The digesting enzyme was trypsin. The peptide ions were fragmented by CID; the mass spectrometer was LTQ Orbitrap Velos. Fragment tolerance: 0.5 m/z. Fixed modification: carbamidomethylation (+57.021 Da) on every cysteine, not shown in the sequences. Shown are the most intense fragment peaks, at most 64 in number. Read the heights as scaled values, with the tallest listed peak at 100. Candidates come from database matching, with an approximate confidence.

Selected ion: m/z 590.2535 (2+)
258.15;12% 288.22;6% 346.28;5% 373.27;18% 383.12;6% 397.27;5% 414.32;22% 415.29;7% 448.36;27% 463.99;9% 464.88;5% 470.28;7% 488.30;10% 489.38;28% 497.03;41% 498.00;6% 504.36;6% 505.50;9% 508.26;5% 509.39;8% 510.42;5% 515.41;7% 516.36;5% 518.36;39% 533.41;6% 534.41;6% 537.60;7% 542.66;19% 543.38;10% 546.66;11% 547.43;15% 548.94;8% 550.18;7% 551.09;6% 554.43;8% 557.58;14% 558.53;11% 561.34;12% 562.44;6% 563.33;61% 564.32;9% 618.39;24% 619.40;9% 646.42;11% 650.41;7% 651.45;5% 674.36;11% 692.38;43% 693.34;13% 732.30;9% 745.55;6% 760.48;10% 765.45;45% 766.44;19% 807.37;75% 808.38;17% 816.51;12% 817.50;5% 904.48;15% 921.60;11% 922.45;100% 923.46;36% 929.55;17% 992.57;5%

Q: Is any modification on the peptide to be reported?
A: No, none.

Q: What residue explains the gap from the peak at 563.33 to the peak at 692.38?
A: Peak-to-peak difference 129.05; matches glutamate (E), residue mass 129.04.

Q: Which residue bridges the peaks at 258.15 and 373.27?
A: The peaks are 115.12 apart, matching aspartate (D) with residue mass 115.03.

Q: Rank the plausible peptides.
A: SGLDDEDCIR
Estimated confidence: 99%

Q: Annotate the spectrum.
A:
922.45  y(7)
807.37  y(6)
563.33  y(4)
692.38  y(5)
518.36  y(8)++
923.46  y(7) isotope
448.36  y(3)
373.27  b(4)
808.38  y(6) isotope
693.34  y(5) isotope
258.15  b(3)
674.36  y(5)-H2O
488.30  b(5)
564.32  y(4) isotope
732.30  b(7)
470.28  b(5)-H2O
288.22  y(2)